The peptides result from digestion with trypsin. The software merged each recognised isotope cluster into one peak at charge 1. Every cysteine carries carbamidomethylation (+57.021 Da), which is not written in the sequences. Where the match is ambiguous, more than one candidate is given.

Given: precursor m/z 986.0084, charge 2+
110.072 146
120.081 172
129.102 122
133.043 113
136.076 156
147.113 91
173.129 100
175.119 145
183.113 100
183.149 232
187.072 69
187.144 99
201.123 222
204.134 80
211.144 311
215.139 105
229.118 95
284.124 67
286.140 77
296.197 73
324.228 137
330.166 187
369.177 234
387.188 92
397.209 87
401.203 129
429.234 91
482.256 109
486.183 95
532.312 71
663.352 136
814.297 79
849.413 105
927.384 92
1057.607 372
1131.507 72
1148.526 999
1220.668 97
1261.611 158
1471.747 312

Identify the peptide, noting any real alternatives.
#1 VTIDAPILPSDADMNTLGK 99%

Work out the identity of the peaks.
y1-H2O = 129.102; y1 = 147.113; a2 = 173.129; b2-H2O = 183.113; internal-PI-CO = 183.149; internal-DA = 187.072; internal-TI-CO = 187.144; b2 = 201.123; y2 = 204.134; internal-PI = 211.144; internal-TI = 215.139; internal-ID = 229.118; internal-DAP = 284.124; b3-H2O = 296.197; internal-PIL = 324.228; internal-TID = 330.166; internal-IDAP = 397.209; internal-TIDA = 401.203; b4 = 429.234; b5-H2O = 482.256; internal-PSDAD = 486.183; y5 = 532.312; y6 = 663.352; y8 = 849.413; y11-NH3 = 1131.507; y11 = 1148.526; y12 = 1261.611; y14 = 1471.747

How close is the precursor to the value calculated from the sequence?
The error is -0.4 ppm relative to the theoretical m/z of 986.0088.

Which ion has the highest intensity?
m/z: 1148.526 | Ion: y11 | Description: the last 11 residues (PSDADMNTLGK), charge 1+